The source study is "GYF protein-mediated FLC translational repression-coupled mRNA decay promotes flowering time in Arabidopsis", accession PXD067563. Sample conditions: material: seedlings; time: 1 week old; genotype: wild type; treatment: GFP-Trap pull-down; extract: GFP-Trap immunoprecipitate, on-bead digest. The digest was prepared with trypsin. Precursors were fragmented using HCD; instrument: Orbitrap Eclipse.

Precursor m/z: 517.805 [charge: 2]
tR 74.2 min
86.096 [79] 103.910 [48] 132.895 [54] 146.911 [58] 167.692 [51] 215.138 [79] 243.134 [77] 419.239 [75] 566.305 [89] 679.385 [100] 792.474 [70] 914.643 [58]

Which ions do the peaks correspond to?
86.10 (immonium L/I) | 215.14 (a(2)) | 243.13 (b(2)) | 419.24 (y(3)) | 566.31 (y(4)) | 679.39 (y(5)) | 792.47 (y(6))

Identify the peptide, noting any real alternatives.
1) ELIIFPFR [99%]

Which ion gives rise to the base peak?
m/z 679.385 represents y(5), namely the last 5 residues (IFPFR), charge 1+.